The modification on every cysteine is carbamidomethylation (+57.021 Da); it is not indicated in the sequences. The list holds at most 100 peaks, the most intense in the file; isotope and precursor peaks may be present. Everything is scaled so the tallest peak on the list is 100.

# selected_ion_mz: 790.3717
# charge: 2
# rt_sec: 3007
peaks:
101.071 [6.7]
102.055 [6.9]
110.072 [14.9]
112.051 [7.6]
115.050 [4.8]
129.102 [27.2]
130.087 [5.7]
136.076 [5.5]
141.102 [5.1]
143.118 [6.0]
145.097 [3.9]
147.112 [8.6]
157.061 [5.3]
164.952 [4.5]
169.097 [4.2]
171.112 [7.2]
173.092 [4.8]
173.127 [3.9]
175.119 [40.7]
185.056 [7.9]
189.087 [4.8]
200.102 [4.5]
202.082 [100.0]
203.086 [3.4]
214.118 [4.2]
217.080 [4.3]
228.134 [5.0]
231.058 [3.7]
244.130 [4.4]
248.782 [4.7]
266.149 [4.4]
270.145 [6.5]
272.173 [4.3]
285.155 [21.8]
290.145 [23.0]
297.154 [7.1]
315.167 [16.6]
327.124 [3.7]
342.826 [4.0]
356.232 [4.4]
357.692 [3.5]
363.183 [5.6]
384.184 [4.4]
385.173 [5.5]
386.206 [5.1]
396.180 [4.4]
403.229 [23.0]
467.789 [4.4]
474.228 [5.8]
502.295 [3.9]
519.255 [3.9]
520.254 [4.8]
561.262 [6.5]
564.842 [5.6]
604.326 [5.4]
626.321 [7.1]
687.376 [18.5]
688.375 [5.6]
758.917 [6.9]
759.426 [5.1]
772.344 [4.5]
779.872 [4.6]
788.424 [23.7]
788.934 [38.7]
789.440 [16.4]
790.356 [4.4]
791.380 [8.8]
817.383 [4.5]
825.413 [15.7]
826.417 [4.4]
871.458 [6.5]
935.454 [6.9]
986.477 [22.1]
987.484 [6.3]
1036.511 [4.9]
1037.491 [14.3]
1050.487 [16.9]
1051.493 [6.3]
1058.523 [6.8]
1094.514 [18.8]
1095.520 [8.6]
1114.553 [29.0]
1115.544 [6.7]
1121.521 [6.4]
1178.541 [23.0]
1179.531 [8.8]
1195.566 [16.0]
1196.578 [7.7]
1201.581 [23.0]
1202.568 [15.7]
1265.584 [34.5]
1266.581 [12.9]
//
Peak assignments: y1 +R (175.119) | y2 +D (290.145) | y3 +I (403.229) | y4 +V (502.295) | y6 +NA (687.376) | y7 +T (788.424) | y8 +M(ox) (935.454) | y9 +D (1050.487) | y10 +A (1121.521) | y10^2 (561.262) | y11 +G (1178.541) | y12 +S (1265.584) | b2 +SN (202.082) | b3 +L (315.167) | y3-17 (386.206) | y8-64 (871.458) | y12-64 (1201.581) | b2-17 (185.056) | b3-18 (297.154) | b4-18 (384.184) | b4-17 (385.173) | int(AV-28) (143.118) | int(AV) (171.112) | int(NL) (228.134) | int(NAV) (285.155) | b2 M+1 (203.086) | y6 M+1 (688.375) | y9 M+1 (1051.493) | y12 M+1 (1266.581)
Leading candidate: SNLSGADM(ox)TNAVIDR (99%)
Chemical formula: C62H106N20O26S | Calculated mass: 1578.7308 Da | Explained intensity: 48% | From protein: Thylakoid lumenal 17.4 kDa protein, chloroplastic (D9Q98_006787, A0A9D4TIZ2) | Residues: 146-160 | Protein's organism: Chlorella vulgaris | Order taken from the database: S1-N2, N10-A11

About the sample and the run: Organism(s): Chlorella vulgaris. Digestion protease: trypsin. Mass spectrometer Q Exactive, fragmentation HCD.